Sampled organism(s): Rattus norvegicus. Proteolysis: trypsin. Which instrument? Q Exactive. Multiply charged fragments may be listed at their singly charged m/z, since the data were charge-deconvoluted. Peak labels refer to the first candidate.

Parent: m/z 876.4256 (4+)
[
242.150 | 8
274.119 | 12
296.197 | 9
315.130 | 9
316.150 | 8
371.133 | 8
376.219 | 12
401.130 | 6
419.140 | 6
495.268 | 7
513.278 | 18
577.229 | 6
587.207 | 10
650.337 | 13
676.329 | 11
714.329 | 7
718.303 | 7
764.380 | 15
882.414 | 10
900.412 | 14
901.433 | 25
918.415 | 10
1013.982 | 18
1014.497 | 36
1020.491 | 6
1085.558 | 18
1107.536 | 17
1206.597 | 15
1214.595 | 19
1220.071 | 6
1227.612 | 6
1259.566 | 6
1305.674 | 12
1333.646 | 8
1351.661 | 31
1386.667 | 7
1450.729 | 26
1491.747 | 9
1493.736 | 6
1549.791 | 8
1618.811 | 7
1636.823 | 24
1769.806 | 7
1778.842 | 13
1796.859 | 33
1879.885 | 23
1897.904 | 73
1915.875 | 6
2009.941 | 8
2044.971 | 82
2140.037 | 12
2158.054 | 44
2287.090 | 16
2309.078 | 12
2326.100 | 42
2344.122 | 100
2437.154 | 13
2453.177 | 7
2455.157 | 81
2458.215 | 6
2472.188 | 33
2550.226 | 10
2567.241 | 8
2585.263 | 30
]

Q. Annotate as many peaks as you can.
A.
376.219 y3
513.278 y4
650.337 y5
764.380 y6
901.433 y7
1085.558 y9
1214.595 y10
1351.661 y11
676.329 y11^2
1450.729 y12
1549.791 y13
1636.823 y14
1796.859 y15
1897.904 y16
2044.971 y17
2158.054 y18
2287.090 y19
2344.122 y20
2472.188 y21
2585.263 y22
918.415 b8
495.268 y4-H2O
1333.646 y11-H2O
1618.811 y14-H2O
1778.842 y15-H2O
1879.885 y16-H2O
1013.982 y17-H2O^2
2140.037 y18-H2O
2326.100 y20-H2O
2455.157 y21-NH3
2567.241 y22-H2O
296.197 b3-H2O
714.329 b7-H2O
900.412 b8-H2O
242.150 int. LQ
274.119 int. SW
315.130 int. QGE
316.150 int. TVD
419.140 int. DTDS

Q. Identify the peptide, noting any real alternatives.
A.
- LTVDTDSWLQGEIFTC(cam)SVVHEALHNHHTQK (confident)

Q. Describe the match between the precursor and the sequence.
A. The m/z should be 876.4257 in theory, so the error is -0.1 ppm.